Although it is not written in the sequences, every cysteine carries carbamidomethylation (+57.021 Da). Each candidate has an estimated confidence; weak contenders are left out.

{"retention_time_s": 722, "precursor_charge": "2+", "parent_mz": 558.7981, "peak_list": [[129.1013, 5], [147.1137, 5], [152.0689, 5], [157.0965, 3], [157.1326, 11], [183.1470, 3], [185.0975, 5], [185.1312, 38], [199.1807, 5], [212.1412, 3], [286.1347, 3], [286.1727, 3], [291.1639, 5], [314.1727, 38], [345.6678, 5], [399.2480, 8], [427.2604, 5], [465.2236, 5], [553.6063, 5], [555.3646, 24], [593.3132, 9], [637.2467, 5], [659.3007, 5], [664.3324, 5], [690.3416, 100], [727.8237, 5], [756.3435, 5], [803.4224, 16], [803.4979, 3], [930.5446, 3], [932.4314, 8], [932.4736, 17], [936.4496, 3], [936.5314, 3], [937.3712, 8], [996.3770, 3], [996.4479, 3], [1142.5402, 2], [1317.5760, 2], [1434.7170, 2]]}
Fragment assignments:
y_1-H2O 129.10
y_1 147.11
a_2 157.13
b_2 185.13
a_3 286.17
y_3 291.16
b_3 314.17
y_7²⁺ 345.67
b_4 427.26
y_5 465.22
y_7 690.34
y_8 803.42
y_9 932.47
Best match: ALELPQSSGSK, probability 99%
PTMs: none
Molecular formula: C47H81N13O18
Calculated monoisotopic mass: 1115.5823 Da
Precursor error: -0.5 ppm
Backbone bonds with an ion: 6 of 10
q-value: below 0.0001

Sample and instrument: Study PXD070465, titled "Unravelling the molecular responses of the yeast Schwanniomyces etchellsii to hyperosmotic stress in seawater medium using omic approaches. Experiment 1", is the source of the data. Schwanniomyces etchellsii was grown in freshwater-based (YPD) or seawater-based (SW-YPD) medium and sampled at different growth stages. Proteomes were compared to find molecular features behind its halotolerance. The sample: organism: Schwanniomyces etchellsii; strain: CECT 11406; material: yeast cells. The sample was digested using trypsin. Measured on TripleTOF 6600+.